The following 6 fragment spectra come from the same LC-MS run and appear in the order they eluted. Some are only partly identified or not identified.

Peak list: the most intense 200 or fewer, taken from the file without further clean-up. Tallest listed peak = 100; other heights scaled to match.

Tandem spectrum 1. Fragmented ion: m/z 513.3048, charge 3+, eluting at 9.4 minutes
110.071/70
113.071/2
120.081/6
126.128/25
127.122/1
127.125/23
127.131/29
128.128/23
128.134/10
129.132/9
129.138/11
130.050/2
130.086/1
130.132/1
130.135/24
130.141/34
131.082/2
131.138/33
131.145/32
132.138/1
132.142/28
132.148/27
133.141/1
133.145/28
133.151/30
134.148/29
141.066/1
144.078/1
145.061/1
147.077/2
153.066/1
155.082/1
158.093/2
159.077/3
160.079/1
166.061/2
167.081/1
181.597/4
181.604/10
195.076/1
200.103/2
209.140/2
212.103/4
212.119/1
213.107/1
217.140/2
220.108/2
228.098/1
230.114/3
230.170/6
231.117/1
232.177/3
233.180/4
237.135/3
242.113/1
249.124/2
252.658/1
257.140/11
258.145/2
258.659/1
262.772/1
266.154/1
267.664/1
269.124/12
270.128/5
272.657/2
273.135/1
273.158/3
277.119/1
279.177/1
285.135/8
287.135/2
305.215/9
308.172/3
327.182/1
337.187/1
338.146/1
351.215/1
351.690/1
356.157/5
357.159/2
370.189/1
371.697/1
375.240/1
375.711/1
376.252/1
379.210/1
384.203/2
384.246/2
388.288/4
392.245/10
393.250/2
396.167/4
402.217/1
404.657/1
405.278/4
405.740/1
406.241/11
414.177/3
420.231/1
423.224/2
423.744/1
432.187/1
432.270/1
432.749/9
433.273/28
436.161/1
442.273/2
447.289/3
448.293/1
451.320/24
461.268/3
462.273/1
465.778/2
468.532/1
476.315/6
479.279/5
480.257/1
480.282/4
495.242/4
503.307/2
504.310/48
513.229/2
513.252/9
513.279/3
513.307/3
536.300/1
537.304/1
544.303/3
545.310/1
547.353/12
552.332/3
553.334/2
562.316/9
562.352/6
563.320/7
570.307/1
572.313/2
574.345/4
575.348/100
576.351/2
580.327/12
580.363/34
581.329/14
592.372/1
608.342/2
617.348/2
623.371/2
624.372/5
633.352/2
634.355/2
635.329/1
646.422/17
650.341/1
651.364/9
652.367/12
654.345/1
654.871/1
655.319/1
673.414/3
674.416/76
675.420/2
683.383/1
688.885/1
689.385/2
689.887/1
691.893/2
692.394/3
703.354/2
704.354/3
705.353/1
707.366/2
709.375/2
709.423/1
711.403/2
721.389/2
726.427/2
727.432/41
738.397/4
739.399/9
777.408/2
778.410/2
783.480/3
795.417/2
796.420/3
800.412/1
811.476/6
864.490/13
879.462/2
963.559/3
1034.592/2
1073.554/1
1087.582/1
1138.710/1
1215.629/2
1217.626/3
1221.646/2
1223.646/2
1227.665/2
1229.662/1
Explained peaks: 451.320 [y1] | 580.363 [y2] | 727.432 [y3] | 864.490 [y4] | 432.749 [y4++] | 963.559 [y5] | 1034.592 [y6] | 433.273 [b1] | 504.310 [b2] | 575.348 [b3] | 674.416 [b4] | 811.476 [b5] | 406.241 [b5++] | 1087.582 [b7] | 562.352 [y2-H2O] | 709.423 [y3-H2O] | 423.744 [y4-H2O++] | 405.278 [a1] | 476.315 [a2] | 547.353 [a3] | 646.422 [a4] | 783.480 [a5] | 513.307 [precursor+++] | 209.140 [internal VH-CO] | 237.135 [internal VH] | 249.124 [internal FE-CO] | 257.140 [internal HF-CO] | 277.119 [internal FE] | 285.135 [internal HF] | 308.172 [internal AVH] | 379.210 [internal AAVH] | 384.203 [internal VHF] | 396.167 [internal HFE-H2O] | 414.177 [internal HFE] | 110.071 [imm(H)] | 120.081 [imm(F)] | 305.215 [cleaved tag] | 126.128 [reporter ion] | 127.122 [reporter ion] | 127.125 [reporter ion] | 127.131 [reporter ion] | 128.128 [reporter ion] | 128.134 [reporter ion] | 129.132 [reporter ion] | 129.138 [reporter ion] | 130.132 [reporter ion] | 130.135 [reporter ion] | 130.141 [reporter ion] | 131.138 [reporter ion] | 131.145 [reporter ion] | 132.138 [reporter ion] | 132.142 [reporter ion] | 132.148 [reporter ion] | 133.141 [reporter ion] | 133.145 [reporter ion] | 133.151 [reporter ion] | 134.148 [reporter ion] | 258.145 [internal HF-CO iso1] | 576.351 [b3 iso1] | 675.420 [b4 iso1]
Possible sequences:
- [+304.2071]-QAAVHFEK[+304.2071] [99%]
Modified residues: a TMTpro tag on the N-terminus and a TMTpro tag on K8
Mass error: +1.0 ppm
Measured neutral mass: 1536.893 Da
Order taken from the database: none

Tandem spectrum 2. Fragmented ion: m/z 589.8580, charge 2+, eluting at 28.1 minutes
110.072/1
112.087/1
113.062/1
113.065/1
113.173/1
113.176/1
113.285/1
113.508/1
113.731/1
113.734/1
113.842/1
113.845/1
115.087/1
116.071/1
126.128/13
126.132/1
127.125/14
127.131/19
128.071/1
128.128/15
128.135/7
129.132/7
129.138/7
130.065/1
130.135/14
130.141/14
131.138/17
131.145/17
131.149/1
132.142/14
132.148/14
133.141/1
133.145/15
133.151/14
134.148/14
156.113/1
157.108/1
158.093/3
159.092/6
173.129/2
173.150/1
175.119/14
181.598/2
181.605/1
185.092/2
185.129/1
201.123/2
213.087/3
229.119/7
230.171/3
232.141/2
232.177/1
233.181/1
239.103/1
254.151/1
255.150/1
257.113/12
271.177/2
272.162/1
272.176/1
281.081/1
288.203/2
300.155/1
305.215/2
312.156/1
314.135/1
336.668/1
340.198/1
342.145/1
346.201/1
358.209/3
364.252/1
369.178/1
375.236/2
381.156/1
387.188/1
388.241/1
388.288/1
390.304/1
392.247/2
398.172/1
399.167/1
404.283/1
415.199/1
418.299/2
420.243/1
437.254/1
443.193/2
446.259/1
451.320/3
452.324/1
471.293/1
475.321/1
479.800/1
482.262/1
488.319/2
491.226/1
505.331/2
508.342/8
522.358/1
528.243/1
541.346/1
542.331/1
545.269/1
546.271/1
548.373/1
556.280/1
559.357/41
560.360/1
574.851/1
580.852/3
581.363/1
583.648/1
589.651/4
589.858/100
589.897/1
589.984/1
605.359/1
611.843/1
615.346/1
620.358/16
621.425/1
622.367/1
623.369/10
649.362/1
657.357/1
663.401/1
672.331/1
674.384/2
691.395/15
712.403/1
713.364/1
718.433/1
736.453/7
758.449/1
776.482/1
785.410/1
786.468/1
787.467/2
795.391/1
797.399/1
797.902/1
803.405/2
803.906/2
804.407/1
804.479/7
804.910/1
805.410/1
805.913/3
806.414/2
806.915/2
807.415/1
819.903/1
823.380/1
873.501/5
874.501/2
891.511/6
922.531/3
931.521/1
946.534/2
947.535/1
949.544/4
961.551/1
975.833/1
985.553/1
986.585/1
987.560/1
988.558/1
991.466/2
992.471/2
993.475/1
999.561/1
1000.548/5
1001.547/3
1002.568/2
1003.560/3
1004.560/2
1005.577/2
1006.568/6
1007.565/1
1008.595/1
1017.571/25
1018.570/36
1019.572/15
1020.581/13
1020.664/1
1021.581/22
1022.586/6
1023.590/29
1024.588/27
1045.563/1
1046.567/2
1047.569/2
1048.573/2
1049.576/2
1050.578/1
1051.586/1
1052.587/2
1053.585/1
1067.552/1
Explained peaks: 175.119 [y1] | 288.203 [y2] | 375.236 [y3] | 488.319 [y4] | 559.357 [y5] | 674.384 [y6] | 787.467 [y7] | 392.247 [b1] | 505.331 [b2] | 620.358 [b3] | 691.395 [b4] | 804.479 [b5] | 891.511 [b6] | 157.108 [y1-H2O] | 158.093 [y1-NH3] | 271.177 [y2-NH3] | 358.209 [y3-NH3] | 471.293 [y4-NH3] | 541.346 [y5-H2O] | 542.331 [y5-NH3] | 657.357 [y6-NH3] | 786.468 [b5-H2O] | 873.501 [b6-H2O] | 986.585 [b7-H2O] | 364.252 [a1] | 663.401 [a4] | 776.482 [a5] | 580.852 [precursor-H2O++] | 589.858 [precursor++] | 254.151 [internal ALS-H2O] | 272.162 [internal ALS] | 300.155 [internal LDA] | 387.188 [internal DALS] | 112.087 [imm(R-NH3)] | 305.215 [cleaved tag] | 126.128 [reporter ion] | 126.132 [reporter ion] | 127.125 [reporter ion] | 127.131 [reporter ion] | 128.128 [reporter ion] | 128.135 [reporter ion] | 129.132 [reporter ion] | 129.138 [reporter ion] | 130.135 [reporter ion] | 130.141 [reporter ion] | 131.138 [reporter ion] | 131.145 [reporter ion] | 131.149 [reporter ion] | 132.142 [reporter ion] | 132.148 [reporter ion] | 133.141 [reporter ion] | 133.145 [reporter ion] | 133.151 [reporter ion] | 134.148 [reporter ion] | 560.360 [y5 iso1] | 874.501 [b6-H2O iso1]
Possible sequences:
- [+304.2071]-SLDALSLR [99%]
Modified residues: a TMTpro tag on the N-terminus
Mass error: +2.0 ppm
Measured neutral mass: 1177.701 Da
Order taken from the database: none

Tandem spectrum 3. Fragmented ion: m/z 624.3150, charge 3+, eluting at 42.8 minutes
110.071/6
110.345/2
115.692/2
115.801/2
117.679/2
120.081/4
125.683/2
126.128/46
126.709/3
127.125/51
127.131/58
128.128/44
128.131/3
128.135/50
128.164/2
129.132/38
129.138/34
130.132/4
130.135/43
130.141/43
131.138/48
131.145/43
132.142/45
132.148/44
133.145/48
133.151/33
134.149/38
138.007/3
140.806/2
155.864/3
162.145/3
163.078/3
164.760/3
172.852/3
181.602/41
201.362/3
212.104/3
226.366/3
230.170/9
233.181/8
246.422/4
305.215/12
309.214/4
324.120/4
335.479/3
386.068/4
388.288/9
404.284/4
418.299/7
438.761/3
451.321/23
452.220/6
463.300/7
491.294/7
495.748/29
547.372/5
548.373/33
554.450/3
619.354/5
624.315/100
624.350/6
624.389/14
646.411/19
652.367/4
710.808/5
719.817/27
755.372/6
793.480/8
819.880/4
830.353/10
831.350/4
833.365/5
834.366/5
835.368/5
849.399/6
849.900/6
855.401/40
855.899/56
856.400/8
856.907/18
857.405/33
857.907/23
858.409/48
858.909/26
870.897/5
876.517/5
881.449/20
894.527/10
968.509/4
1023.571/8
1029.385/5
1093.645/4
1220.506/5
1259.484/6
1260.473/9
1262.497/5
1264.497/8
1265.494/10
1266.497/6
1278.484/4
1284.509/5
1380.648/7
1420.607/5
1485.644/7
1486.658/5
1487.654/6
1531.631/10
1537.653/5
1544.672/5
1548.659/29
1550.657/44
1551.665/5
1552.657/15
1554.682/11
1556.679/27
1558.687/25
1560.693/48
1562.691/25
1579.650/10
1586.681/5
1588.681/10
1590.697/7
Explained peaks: no ion series assigned
Possible sequences: not identified
Measured neutral mass: 1869.923 Da

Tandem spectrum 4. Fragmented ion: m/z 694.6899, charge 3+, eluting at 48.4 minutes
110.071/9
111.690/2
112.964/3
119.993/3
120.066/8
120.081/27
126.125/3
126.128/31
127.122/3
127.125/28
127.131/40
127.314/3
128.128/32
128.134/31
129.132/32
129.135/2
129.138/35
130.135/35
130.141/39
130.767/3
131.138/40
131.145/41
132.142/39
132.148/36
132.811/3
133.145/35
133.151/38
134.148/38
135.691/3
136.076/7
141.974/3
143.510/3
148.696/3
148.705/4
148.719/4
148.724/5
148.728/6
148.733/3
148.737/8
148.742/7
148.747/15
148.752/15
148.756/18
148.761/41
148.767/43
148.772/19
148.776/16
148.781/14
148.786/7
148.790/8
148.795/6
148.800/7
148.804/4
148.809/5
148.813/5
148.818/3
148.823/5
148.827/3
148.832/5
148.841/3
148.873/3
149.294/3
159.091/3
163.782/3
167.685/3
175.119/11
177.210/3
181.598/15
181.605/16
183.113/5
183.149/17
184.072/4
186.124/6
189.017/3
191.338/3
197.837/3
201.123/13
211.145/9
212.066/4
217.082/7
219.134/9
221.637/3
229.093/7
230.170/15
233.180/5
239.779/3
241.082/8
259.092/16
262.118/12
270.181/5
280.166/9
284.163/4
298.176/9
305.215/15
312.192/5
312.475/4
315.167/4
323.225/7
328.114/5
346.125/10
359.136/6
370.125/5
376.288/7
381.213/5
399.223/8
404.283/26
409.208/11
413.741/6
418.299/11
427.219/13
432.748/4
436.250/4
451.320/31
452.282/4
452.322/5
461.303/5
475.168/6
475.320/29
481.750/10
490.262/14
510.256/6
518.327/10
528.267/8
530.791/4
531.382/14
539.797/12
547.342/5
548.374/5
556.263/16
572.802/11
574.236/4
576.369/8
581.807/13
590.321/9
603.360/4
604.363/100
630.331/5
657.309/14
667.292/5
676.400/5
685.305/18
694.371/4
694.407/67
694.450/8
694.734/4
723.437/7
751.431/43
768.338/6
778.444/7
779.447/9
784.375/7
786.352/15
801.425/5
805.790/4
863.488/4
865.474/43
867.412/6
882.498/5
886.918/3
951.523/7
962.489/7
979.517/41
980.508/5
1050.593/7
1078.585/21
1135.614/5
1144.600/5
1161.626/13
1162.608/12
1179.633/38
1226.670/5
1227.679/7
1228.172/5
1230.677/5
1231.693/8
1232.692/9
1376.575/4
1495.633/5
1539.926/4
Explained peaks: 120.066 [y1] | 219.134 [y2] | 404.283 [b1] | 475.320 [b2] | 604.363 [b3] | 751.431 [b4] | 865.474 [b5] | 979.517 [b6] | 1078.585 [b7] | 1179.633 [b8] | 201.123 [y2-H2O] | 962.489 [b6-NH3] | 1161.626 [b8-H2O] | 1162.608 [b8-NH3] | 376.288 [a1] | 576.369 [a3] | 723.437 [a4] | 951.523 [a6] | 1050.593 [a7] | 280.166 [internal VTP-H2O] | 298.176 [internal VTP] | 312.192 [internal TPL] | 315.167 [internal NVT] | 328.114 [internal SEE-H2O] | 346.125 [internal SEE] | 399.223 [internal TPLS] | 427.219 [internal PLSE] | 475.168 [internal SEEE] | 556.263 [internal PLSEE] | 685.305 [internal PLSEEE] | 120.081 [imm(F)] | 305.215 [cleaved tag] | 126.125 [reporter ion] | 126.128 [reporter ion] | 127.122 [reporter ion] | 127.125 [reporter ion] | 127.131 [reporter ion] | 128.128 [reporter ion] | 128.134 [reporter ion] | 129.132 [reporter ion] | 129.135 [reporter ion] | 129.138 [reporter ion] | 130.135 [reporter ion] | 130.141 [reporter ion] | 131.138 [reporter ion] | 131.145 [reporter ion] | 132.142 [reporter ion] | 132.148 [reporter ion] | 133.145 [reporter ion] | 133.151 [reporter ion] | 134.148 [reporter ion]
Possible sequences:
- [+304.2071]-VAEFNNVTPLSEEEVT [99%]
Modified residues: a TMTpro tag on the N-terminus
Mass error: -0.5 ppm
Measured neutral mass: 2081.048 Da
Order taken from the database: P9-E14

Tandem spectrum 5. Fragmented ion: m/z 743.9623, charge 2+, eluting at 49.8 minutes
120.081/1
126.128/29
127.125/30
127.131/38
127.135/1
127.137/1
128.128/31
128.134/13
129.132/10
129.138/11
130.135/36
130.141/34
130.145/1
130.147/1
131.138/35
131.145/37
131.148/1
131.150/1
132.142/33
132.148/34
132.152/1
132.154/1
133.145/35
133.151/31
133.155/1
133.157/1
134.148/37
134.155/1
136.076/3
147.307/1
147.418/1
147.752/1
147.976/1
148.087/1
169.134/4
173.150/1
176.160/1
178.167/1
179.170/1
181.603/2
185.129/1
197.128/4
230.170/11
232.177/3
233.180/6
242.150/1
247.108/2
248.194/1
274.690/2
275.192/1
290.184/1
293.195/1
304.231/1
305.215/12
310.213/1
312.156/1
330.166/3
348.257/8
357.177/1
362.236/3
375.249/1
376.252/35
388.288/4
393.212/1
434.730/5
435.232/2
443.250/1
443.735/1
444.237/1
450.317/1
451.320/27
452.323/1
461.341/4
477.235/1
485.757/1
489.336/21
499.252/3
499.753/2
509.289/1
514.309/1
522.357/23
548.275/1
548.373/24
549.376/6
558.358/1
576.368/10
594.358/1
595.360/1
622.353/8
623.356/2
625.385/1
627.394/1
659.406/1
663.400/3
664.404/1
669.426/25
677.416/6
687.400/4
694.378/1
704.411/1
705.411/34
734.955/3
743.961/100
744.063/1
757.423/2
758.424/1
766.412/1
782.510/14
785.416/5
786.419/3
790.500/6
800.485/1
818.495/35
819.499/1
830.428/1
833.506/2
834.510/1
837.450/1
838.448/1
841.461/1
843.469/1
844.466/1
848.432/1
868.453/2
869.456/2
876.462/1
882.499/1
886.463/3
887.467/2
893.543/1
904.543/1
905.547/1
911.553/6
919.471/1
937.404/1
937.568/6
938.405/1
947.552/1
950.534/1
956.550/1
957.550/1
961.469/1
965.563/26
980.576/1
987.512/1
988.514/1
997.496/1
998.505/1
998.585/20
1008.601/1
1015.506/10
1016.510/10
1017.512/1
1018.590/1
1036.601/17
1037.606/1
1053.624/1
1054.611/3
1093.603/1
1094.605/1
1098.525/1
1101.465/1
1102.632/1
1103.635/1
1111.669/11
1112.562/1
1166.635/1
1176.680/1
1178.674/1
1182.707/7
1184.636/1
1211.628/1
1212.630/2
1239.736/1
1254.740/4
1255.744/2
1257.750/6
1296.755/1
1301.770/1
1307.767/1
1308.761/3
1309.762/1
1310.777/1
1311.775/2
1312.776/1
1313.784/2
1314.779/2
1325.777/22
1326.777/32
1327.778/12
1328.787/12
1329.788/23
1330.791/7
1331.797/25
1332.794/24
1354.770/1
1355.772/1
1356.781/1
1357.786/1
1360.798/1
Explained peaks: 451.320 [y1] | 522.357 [y2] | 669.426 [y3] | 782.510 [y4] | 911.553 [y5] | 998.585 [y6] | 1111.669 [y7] | 376.252 [b1] | 489.336 [b2] | 576.368 [b3] | 705.411 [b4] | 818.495 [b5] | 965.563 [b6] | 1036.601 [b7] | 893.543 [y5-H2O] | 980.576 [y6-H2O] | 558.358 [b3-H2O] | 687.400 [b4-H2O] | 800.485 [b5-H2O] | 947.552 [b6-H2O] | 1018.590 [b7-H2O] | 348.257 [a1] | 461.341 [a2] | 548.373 [a3] | 677.416 [a4] | 790.500 [a5] | 937.568 [a6] | 1008.601 [a7] | 734.955 [precursor-H2O++] | 743.961 [precursor++] | 312.156 [internal ISE-H2O] | 330.166 [internal ISE] | 443.250 [internal ISEL] | 477.235 [internal SELF] | 120.081 [imm(F)] | 305.215 [cleaved tag] | 126.128 [reporter ion] | 127.125 [reporter ion] | 127.131 [reporter ion] | 127.135 [reporter ion] | 127.137 [reporter ion] | 128.128 [reporter ion] | 128.134 [reporter ion] | 129.132 [reporter ion] | 129.138 [reporter ion] | 130.135 [reporter ion] | 130.141 [reporter ion] | 130.145 [reporter ion] | 130.147 [reporter ion] | 131.138 [reporter ion] | 131.145 [reporter ion] | 131.148 [reporter ion] | 131.150 [reporter ion] | 132.142 [reporter ion] | 132.148 [reporter ion] | 132.152 [reporter ion] | 132.154 [reporter ion] | 133.145 [reporter ion] | 133.151 [reporter ion] | 133.155 [reporter ion] | 133.157 [reporter ion] | 134.148 [reporter ion] | 134.155 [reporter ion] | 452.323 [y1 iso1] | 549.376 [a3 iso1] | 819.499 [b5 iso1] | 1037.606 [b7 iso1]
Possible sequences:
- [+304.2071]-AISELFAK[+304.2071] [99%]
Modified residues: a TMTpro tag on the N-terminus and a TMTpro tag on K8
Mass error: +3.3 ppm
Measured neutral mass: 1485.910 Da
Order taken from the database: none

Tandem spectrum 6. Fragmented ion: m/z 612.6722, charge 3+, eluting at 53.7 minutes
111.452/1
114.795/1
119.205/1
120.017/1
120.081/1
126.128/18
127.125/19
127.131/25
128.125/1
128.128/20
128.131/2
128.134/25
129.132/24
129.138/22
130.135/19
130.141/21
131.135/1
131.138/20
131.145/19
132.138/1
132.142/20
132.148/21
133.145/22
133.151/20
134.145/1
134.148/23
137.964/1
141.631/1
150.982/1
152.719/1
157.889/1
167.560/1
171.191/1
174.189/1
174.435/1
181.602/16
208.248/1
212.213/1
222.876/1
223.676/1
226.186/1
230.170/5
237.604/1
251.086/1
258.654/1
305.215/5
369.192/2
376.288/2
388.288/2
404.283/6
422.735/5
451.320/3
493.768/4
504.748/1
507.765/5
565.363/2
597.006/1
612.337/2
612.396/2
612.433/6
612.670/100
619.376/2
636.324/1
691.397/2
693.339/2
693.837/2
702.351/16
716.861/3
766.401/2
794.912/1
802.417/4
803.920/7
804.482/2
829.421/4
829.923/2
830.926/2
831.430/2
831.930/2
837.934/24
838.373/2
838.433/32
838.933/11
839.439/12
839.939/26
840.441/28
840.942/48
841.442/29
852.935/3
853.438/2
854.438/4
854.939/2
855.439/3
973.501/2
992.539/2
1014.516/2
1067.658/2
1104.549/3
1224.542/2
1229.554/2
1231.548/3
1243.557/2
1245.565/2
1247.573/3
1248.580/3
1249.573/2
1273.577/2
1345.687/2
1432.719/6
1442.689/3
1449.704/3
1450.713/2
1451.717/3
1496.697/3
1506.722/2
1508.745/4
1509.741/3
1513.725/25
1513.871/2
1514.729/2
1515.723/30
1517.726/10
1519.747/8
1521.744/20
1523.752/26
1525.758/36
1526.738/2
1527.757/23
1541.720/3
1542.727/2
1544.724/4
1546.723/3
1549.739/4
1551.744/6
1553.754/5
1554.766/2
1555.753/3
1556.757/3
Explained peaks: 451.320 [y1] | 565.363 [y2] | 973.501 [y5] | 1104.549 [y6] | 1345.687 [y8] | 1432.719 [y9] | 716.861 [y9++] | 404.283 [b1] | 619.376 [b3] | 1014.516 [b6] | 376.288 [a1] | 612.670 [precursor+++] | 305.215 [cleaved tag] | 126.128 [reporter ion] | 127.125 [reporter ion] | 127.131 [reporter ion] | 128.125 [reporter ion] | 128.128 [reporter ion] | 128.131 [reporter ion] | 128.134 [reporter ion] | 129.132 [reporter ion] | 129.138 [reporter ion] | 130.135 [reporter ion] | 130.141 [reporter ion] | 131.135 [reporter ion] | 131.138 [reporter ion] | 131.145 [reporter ion] | 132.138 [reporter ion] | 132.142 [reporter ion] | 132.148 [reporter ion] | 133.145 [reporter ion] | 133.151 [reporter ion] | 134.145 [reporter ion] | 134.148 [reporter ion]
Possible sequences:
- [+304.2071]-VSQLMEWANK[+304.2071] with a sodium ion in place of a proton (+21.982 Da) (unlocalised) [40%]
Measured neutral mass: 1834.995 Da

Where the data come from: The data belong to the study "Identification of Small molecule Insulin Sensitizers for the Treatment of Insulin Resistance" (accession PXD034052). Derived from Mus musculus. Reduction, alkylation, SP3 cleanup, trypsin/Lys-C digestion, TMTpro-16plex labelling, pooling, basic pH reverse-phase fractionation (24 fractions, 12 analysed), stage-tip desalting, LC-MS/MS on Orbitrap Eclipse. The sample: multiplex: pooled TMTpro-16plex channels of mixed experimental conditions. The digestion used trypsin. Acquisition details: instrument Orbitrap Eclipse, fragmentation HCD.